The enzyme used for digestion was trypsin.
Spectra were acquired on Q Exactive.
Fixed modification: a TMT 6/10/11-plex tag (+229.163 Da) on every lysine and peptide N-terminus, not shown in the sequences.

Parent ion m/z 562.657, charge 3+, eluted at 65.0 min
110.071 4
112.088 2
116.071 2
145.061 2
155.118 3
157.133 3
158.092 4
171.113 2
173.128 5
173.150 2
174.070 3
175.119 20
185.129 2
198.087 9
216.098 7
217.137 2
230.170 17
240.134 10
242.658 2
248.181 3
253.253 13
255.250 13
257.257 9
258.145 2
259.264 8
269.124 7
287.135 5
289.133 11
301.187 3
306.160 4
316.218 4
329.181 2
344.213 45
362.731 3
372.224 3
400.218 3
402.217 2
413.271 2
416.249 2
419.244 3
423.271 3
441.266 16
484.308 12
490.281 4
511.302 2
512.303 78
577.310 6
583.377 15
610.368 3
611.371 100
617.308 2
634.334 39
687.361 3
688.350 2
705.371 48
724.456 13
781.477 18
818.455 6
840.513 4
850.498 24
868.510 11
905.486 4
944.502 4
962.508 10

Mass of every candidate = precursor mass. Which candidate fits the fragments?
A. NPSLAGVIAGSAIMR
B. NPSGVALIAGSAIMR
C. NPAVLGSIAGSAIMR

NPAVLGSIAGSAIMR, labeled C.

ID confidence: confident, 99%
Ion assignments: 611.371 b4; 512.303 b3; 705.371 y7; 344.213 b1; 634.334 y6; 850.498 b7-H2O; 175.119 y1; 781.477 b6; 230.170 cleaved tag; 441.266 b2; 583.377 a4; 724.456 b5; 484.308 a3; 868.510 b7; 289.133 y2-NH3; 962.508 y10; 240.134 internal LGS-H2O; 198.087 internal AGS-H2O; 216.098 internal AGS; 577.310 y5; 818.455 y8; 287.135 internal AGSA; 490.281 y4; 306.160 y2; 158.092 y1-NH3; 840.513 a7; 316.218 a1; 905.486 y9; 944.502 y10-H2O; 419.244 y3; 157.133 internal IA-CO; 687.361 y7-H2O; 329.181 internal GSIA; 402.217 y3-NH3; 258.145 internal LGS; 413.271 a2; 171.113 internal AV; 112.088 R-NH3 immonium; 185.129 internal IA; 145.061 internal GS; 617.308 y6-NH3; 688.350 y7-NH3